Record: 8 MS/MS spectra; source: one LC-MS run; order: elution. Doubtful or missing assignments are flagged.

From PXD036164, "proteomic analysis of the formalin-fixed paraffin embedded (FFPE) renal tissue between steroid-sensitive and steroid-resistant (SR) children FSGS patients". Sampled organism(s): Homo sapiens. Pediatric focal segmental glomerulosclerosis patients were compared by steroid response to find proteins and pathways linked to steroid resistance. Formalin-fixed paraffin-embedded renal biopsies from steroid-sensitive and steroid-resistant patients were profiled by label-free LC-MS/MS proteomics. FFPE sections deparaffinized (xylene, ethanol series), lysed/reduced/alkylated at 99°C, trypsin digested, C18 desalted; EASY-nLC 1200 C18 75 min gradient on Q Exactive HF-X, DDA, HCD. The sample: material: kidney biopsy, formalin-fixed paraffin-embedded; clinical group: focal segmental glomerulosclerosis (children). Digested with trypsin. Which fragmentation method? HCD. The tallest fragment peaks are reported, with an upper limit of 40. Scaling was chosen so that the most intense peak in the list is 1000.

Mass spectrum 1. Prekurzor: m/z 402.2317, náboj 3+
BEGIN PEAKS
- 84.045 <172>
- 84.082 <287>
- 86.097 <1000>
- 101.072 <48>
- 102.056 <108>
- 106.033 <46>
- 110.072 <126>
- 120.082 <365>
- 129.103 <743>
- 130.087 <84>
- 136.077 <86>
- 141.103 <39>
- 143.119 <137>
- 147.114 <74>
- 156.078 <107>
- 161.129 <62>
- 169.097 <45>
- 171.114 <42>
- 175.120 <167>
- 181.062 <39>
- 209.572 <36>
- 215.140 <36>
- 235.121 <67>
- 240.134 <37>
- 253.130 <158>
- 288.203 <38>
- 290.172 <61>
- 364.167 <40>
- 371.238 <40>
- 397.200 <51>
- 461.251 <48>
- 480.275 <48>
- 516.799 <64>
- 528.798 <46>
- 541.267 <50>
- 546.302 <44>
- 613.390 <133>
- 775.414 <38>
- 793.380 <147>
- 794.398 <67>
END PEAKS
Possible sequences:
- LGIKPESVQPH [99%]
Protein's organism: Homo sapiens | Measured neutral mass: 1203.673 Da
Assigned peaks:
BEGIN PEAKS
- 84.045 <172> "imm. E-H2O"
- 84.082 <287> "imm. K-NH3"
- 86.097 <1000> "imm. L/I"
- 101.072 <48> "imm. Q"
- 102.056 <108> "imm. E"
- 106.033 <46> "none"
- 110.072 <126> "imm. H"
- 120.082 <365> "none"
- 129.103 <743> "none"
- 130.087 <84> "none"
- 136.077 <86> "none"
- 141.103 <39> "none"
- 143.119 <137> "a2"
- 147.114 <74> "none"
- 156.078 <107> "y1"
- 161.129 <62> "none"
- 169.097 <45> "none"
- 171.114 <42> "b2"
- 175.120 <167> "none"
- 181.062 <39> "none"
- 209.572 <36> "none"
- 215.140 <36> "none"
- 235.121 <67> "y2-H2O"
- 240.134 <37> "none"
- 253.130 <158> "y2"
- 288.203 <38> "none"
- 290.172 <61> "none"
- 364.167 <40> "y3-NH3"
- 371.238 <40> "none"
- 397.200 <51> "y7(2+)"
- 461.251 <48> "y8(2+)"
- 480.275 <48> "none"
- 516.799 <64> "b10-NH3(2+)"
- 528.798 <46> "none"
- 541.267 <50> "internal PESVQ"
- 546.302 <44> "y10(2+)"
- 613.390 <133> "none"
- 775.414 <38> "none"
- 793.380 <147> "y7"
- 794.398 <67> "none"
END PEAKS

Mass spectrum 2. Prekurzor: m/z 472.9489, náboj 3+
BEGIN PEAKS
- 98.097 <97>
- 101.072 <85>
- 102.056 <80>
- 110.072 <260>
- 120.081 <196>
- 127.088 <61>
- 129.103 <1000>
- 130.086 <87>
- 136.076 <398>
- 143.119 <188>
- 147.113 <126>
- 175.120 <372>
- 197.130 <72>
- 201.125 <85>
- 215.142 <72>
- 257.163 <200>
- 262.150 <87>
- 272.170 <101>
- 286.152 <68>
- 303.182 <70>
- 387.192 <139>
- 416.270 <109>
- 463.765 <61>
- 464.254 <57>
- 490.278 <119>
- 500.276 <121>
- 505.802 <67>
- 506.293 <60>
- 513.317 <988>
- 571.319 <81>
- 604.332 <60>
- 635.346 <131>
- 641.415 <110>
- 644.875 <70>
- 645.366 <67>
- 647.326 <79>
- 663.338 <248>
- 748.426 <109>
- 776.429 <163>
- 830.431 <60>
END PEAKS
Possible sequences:
- KE[Methyl]DLYLKPIQR [45%]
- KED[Methyl]LYLKPIQR [35%]
- K[Methyl]EDLYLKPIQR [5%]
The peaks do not settle the modification site.
Protein's organism: Homo sapiens | Measured neutral mass: 1415.825 Da
Assigned peaks, taking the likeliest candidate:
BEGIN PEAKS
- 98.097 <97> "none"
- 101.072 <85> "imm. Q"
- 102.056 <80> "none"
- 110.072 <260> "none"
- 120.081 <196> "none"
- 127.088 <61> "none"
- 129.103 <1000> "none"
- 130.086 <87> "none"
- 136.076 <398> "imm. Y"
- 143.119 <188> "none"
- 147.113 <126> "none"
- 175.120 <372> "y1"
- 197.130 <72> "none"
- 201.125 <85> "none"
- 215.142 <72> "none"
- 257.163 <200> "y4(2+)"
- 262.150 <87> "none"
- 272.170 <101> "none"
- 286.152 <68> "y2-NH3"
- 303.182 <70> "y2"
- 387.192 <139> "b3"
- 416.270 <109> "y3"
- 463.765 <61> "none"
- 464.254 <57> "none"
- 490.278 <119> "none"
- 500.276 <121> "b4"
- 505.802 <67> "none"
- 506.293 <60> "none"
- 513.317 <988> "y4"
- 571.319 <81> "none"
- 604.332 <60> "none"
- 635.346 <131> "a5"
- 641.415 <110> "y5"
- 644.875 <70> "y10(2+)"
- 645.366 <67> "none"
- 647.326 <79> "none"
- 663.338 <248> "b5"
- 748.426 <109> "a6"
- 776.429 <163> "b6"
- 830.431 <60> "none"
END PEAKS

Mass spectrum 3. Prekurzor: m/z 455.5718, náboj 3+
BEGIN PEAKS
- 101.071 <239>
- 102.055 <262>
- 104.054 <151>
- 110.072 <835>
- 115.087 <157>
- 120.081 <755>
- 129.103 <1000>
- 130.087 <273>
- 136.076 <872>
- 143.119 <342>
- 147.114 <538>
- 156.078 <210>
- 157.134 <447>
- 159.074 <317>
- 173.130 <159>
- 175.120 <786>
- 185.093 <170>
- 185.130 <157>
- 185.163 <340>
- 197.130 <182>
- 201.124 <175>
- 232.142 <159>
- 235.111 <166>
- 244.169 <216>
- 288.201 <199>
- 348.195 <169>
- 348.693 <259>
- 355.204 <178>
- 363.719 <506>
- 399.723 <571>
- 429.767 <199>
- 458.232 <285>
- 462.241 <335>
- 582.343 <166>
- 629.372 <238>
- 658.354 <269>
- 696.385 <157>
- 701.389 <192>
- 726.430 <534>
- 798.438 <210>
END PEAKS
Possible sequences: no reliable match
Measured neutral mass: 1363.694 Da

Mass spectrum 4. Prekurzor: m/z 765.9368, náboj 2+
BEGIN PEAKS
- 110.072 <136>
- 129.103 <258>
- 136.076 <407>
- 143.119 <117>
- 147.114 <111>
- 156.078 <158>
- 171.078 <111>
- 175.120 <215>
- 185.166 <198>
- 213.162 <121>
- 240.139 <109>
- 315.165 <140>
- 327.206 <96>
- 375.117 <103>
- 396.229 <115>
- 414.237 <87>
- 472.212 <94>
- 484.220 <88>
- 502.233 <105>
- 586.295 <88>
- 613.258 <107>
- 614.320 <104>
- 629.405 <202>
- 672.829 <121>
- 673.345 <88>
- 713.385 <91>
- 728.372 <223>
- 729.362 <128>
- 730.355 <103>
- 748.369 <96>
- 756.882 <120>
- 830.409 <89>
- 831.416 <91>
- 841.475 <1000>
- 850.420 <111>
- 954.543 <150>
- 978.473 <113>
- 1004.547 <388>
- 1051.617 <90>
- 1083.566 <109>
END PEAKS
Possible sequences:
- LVNSLYPDGSK[Methyl]PVK [80%]
- something else [20%]
Measured neutral mass: 1529.859 Da
Assigned peaks:
BEGIN PEAKS
- 110.072 <136> "none"
- 129.103 <258> "y1-H2O"
- 136.076 <407> "imm. Y"
- 143.119 <117> "none"
- 147.114 <111> "y1"
- 156.078 <158> "none"
- 171.078 <111> "none"
- 175.120 <215> "none"
- 185.166 <198> "a2"
- 213.162 <121> "b2"
- 240.139 <109> "none"
- 315.165 <140> "none"
- 327.206 <96> "b3"
- 375.117 <103> "none"
- 396.229 <115> "b4-H2O"
- 414.237 <87> "b4"
- 472.212 <94> "none"
- 484.220 <88> "none"
- 502.233 <105> "none"
- 586.295 <88> "none"
- 613.258 <107> "none"
- 614.320 <104> "none"
- 629.405 <202> "y6"
- 672.829 <121> "none"
- 673.345 <88> "none"
- 713.385 <91> "none"
- 728.372 <223> "none"
- 729.362 <128> "none"
- 730.355 <103> "none"
- 748.369 <96> "none"
- 756.882 <120> "none"
- 830.409 <89> "none"
- 831.416 <91> "none"
- 841.475 <1000> "y8"
- 850.420 <111> "none"
- 954.543 <150> "none"
- 978.473 <113> "none"
- 1004.547 <388> "y9"
- 1051.617 <90> "none"
- 1083.566 <109> "none"
END PEAKS

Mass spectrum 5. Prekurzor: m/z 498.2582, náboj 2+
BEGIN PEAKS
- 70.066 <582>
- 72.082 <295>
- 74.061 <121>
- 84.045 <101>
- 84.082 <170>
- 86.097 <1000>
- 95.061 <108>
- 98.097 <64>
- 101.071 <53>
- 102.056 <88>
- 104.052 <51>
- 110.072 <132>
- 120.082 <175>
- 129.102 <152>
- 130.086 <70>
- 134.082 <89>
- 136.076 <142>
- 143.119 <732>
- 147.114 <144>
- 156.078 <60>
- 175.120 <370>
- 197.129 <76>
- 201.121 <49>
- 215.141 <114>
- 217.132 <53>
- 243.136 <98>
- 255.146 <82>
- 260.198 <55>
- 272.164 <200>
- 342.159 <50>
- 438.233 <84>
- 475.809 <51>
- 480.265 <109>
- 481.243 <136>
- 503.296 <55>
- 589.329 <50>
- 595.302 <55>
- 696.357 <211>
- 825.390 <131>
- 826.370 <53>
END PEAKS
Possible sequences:
- [Carbamidomethyl]-LETC[Carbamidomethyl]FLR [75%]
- something else [25%]
Measured neutral mass: 994.502 Da
Assigned peaks:
BEGIN PEAKS
- 70.066 <582> "none"
- 72.082 <295> "none"
- 74.061 <121> "imm. T"
- 84.045 <101> "imm. E-H2O"
- 84.082 <170> "none"
- 86.097 <1000> "imm. L/I"
- 95.061 <108> "none"
- 98.097 <64> "none"
- 101.071 <53> "none"
- 102.056 <88> "imm. E"
- 104.052 <51> "none"
- 110.072 <132> "none"
- 120.082 <175> "imm. F"
- 129.102 <152> "none"
- 130.086 <70> "none"
- 134.082 <89> "none"
- 136.076 <142> "none"
- 143.119 <732> "a1"
- 147.114 <144> "none"
- 156.078 <60> "none"
- 175.120 <370> "y1"
- 197.129 <76> "none"
- 201.121 <49> "none"
- 215.141 <114> "none"
- 217.132 <53> "none"
- 243.136 <98> "none"
- 255.146 <82> "none"
- 260.198 <55> "none"
- 272.164 <200> "a2"
- 342.159 <50> "none"
- 438.233 <84> "none"
- 475.809 <51> "none"
- 480.265 <109> "none"
- 481.243 <136> "none"
- 503.296 <55> "none"
- 589.329 <50> "none"
- 595.302 <55> "y4"
- 696.357 <211> "y5"
- 825.390 <131> "y6"
- 826.370 <53> "none"
END PEAKS

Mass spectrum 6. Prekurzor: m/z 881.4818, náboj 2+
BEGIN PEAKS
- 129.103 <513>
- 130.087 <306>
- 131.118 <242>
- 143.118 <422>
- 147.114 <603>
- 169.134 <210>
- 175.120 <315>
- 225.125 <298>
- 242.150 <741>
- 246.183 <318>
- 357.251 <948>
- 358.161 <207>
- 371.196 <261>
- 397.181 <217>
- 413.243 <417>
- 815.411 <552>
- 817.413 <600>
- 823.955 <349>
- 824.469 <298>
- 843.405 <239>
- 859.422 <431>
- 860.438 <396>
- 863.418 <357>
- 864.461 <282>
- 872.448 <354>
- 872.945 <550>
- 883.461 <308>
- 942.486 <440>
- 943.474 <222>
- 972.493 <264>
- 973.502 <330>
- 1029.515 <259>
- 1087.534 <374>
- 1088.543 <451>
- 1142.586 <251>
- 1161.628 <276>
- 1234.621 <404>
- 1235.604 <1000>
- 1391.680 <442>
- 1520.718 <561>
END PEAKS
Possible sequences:
- DELTK[Methyl]NQVSLTC[Carbamidomethyl]LVK [85%]
- something else [15%]
Measured neutral mass: 1760.949 Da
Assigned peaks:
BEGIN PEAKS
- 129.103 <513> "y1-H2O"
- 130.087 <306> "y1-NH3"
- 131.118 <242> "none"
- 143.118 <422> "none"
- 147.114 <603> "y1"
- 169.134 <210> "none"
- 175.120 <315> "none"
- 225.125 <298> "none"
- 242.150 <741> "none"
- 246.183 <318> "y2"
- 357.251 <948> "internal LTK[Methyl]"
- 358.161 <207> "b3"
- 371.196 <261> "none"
- 397.181 <217> "none"
- 413.243 <417> "none"
- 815.411 <552> "none"
- 817.413 <600> "none"
- 823.955 <349> "y14(2+)"
- 824.469 <298> "none"
- 843.405 <239> "b7"
- 859.422 <431> "none"
- 860.438 <396> "none"
- 863.418 <357> "none"
- 864.461 <282> "none"
- 872.448 <354> "none"
- 872.945 <550> "precursor-NH3(2+)"
- 883.461 <308> "none"
- 942.486 <440> "b8"
- 943.474 <222> "none"
- 972.493 <264> "none"
- 973.502 <330> "none"
- 1029.515 <259> "b9"
- 1087.534 <374> "none"
- 1088.543 <451> "none"
- 1142.586 <251> "b10"
- 1161.628 <276> "y10"
- 1234.621 <404> "none"
- 1235.604 <1000> "none"
- 1391.680 <442> "none"
- 1520.718 <561> "none"
END PEAKS

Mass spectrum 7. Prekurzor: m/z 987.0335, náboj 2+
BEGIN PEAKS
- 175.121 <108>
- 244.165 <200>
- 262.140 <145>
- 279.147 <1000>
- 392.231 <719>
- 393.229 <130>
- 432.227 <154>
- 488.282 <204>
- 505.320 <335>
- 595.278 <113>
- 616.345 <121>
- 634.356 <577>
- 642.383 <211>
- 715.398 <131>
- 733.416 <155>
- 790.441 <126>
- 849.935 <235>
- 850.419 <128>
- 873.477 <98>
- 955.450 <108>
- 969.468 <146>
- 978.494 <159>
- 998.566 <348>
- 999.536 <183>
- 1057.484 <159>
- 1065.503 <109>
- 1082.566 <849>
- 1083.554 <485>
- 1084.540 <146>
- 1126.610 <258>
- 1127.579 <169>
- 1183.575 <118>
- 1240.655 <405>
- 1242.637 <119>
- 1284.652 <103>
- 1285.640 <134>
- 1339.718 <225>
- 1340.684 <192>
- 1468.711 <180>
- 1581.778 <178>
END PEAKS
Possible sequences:
- [Formyl]-LHIIEVGTPPTGNQPFPK [85%]
- something else [15%]
Protein's organism: Homo sapiens | Measured neutral mass: 1972.052 Da
Assigned peaks:
BEGIN PEAKS
- 175.121 <108> "none"
- 244.165 <200> "y2"
- 262.140 <145> "none"
- 279.147 <1000> "b2"
- 392.231 <719> "b3"
- 393.229 <130> "none"
- 432.227 <154> "none"
- 488.282 <204> "y4"
- 505.320 <335> "b4"
- 595.278 <113> "none"
- 616.345 <121> "y5"
- 634.356 <577> "b5"
- 642.383 <211> "none"
- 715.398 <131> "none"
- 733.416 <155> "b6"
- 790.441 <126> "b7"
- 849.935 <235> "none"
- 850.419 <128> "none"
- 873.477 <98> "b8-H2O"
- 955.450 <108> "none"
- 969.468 <146> "none"
- 978.494 <159> "none"
- 998.566 <348> "none"
- 999.536 <183> "none"
- 1057.484 <159> "none"
- 1065.503 <109> "none"
- 1082.566 <849> "y10"
- 1083.554 <485> "none"
- 1084.540 <146> "none"
- 1126.610 <258> "none"
- 1127.579 <169> "none"
- 1183.575 <118> "none"
- 1240.655 <405> "y12"
- 1242.637 <119> "none"
- 1284.652 <103> "none"
- 1285.640 <134> "none"
- 1339.718 <225> "y13"
- 1340.684 <192> "b13-NH3"
- 1468.711 <180> "none"
- 1581.778 <178> "none"
END PEAKS

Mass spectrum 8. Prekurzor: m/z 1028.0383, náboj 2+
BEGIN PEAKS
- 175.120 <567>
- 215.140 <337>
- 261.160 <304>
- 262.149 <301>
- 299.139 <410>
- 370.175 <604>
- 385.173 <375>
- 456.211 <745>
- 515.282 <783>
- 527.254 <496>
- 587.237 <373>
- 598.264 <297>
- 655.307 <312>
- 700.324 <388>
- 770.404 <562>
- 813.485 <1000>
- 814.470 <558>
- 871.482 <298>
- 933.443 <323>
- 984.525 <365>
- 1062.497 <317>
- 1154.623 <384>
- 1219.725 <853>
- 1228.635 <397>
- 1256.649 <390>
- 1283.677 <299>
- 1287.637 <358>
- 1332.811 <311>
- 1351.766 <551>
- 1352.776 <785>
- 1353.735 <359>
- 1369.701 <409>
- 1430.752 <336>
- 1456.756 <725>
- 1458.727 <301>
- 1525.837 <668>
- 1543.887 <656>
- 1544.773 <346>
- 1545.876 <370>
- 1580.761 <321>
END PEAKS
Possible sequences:
- [Formyl]-LNEAAAGLNQAATELVQASR [40%]
- something else [60%]
Measured neutral mass: 2054.062 Da
Assigned peaks:
BEGIN PEAKS
- 175.120 <567> "y1"
- 215.140 <337> "none"
- 261.160 <304> "none"
- 262.149 <301> "y2"
- 299.139 <410> "none"
- 370.175 <604> "none"
- 385.173 <375> "b3"
- 456.211 <745> "b4"
- 515.282 <783> "none"
- 527.254 <496> "b5"
- 587.237 <373> "none"
- 598.264 <297> "none"
- 655.307 <312> "b7"
- 700.324 <388> "none"
- 770.404 <562> "none"
- 813.485 <1000> "none"
- 814.470 <558> "none"
- 871.482 <298> "none"
- 933.443 <323> "none"
- 984.525 <365> "none"
- 1062.497 <317> "none"
- 1154.623 <384> "none"
- 1219.725 <853> "none"
- 1228.635 <397> "none"
- 1256.649 <390> "none"
- 1283.677 <299> "none"
- 1287.637 <358> "none"
- 1332.811 <311> "none"
- 1351.766 <551> "none"
- 1352.776 <785> "none"
- 1353.735 <359> "none"
- 1369.701 <409> "none"
- 1430.752 <336> "none"
- 1456.756 <725> "none"
- 1458.727 <301> "none"
- 1525.837 <668> "none"
- 1543.887 <656> "none"
- 1544.773 <346> "none"
- 1545.876 <370> "none"
- 1580.761 <321> "none"
END PEAKS